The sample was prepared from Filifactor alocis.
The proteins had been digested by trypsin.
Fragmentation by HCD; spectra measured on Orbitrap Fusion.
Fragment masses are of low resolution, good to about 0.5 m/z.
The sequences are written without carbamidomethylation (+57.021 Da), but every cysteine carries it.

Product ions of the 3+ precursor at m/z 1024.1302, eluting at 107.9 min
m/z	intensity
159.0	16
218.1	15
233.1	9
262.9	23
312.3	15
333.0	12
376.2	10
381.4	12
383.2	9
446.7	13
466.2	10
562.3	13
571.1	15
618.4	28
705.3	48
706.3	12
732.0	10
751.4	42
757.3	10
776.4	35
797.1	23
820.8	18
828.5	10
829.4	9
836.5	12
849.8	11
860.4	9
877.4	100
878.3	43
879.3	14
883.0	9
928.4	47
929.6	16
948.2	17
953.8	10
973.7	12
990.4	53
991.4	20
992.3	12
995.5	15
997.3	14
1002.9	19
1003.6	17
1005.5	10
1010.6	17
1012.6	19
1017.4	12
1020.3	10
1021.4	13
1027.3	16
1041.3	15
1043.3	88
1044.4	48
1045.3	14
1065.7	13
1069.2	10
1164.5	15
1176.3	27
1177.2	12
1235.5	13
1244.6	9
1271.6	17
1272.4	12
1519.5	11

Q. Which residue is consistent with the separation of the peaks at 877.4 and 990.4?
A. The spacing of 113.0 matches leucine or isoleucine (L/I), whose residue mass is 113.1.

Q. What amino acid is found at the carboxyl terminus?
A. Lysine, i.e. K.

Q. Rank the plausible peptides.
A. HGWIGDYVDPMTFLDM[+15.9949]WITASGNNDAK, probability 95%

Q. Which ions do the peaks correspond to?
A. 159.0 [immonium W] | 218.1 [y(2)+] | 466.2 [a(4)+] | 618.4 [y(6)+] | 705.3 [y(7)+] | 706.3 [y(7)+ isotope] | 751.4 [b(13)-H2O++] | 776.4 [y(8)+] | 849.8 [y(15)++] | 877.4 [y(9)+] | 878.3 [y(9)+ isotope] | 928.4 [b(8)+] | 929.6 [b(8)+ isotope] | 948.2 [b(16)++] | 990.4 [y(10)+] | 991.4 [y(10)+ isotope] | 1005.5 [y(18)-H2O++] | 1041.3 [b(17)++] | 1043.3 [b(9)+] | 1044.4 [b(9)+ isotope] | 1271.6 [b(11)+] | 1272.4 [b(11)+ isotope] | 1519.5 [b(13)+]

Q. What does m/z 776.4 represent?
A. That's y(8)+ at m/z 776.4, in other words the last 8 residues (ASGNNDAK), charge 1+.

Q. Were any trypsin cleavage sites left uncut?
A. No site was missed.

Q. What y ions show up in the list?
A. y2, y6, y7, y8, y9, y10 and y15.

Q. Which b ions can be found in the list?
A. b8, b9, b11, b13, b16 and b17.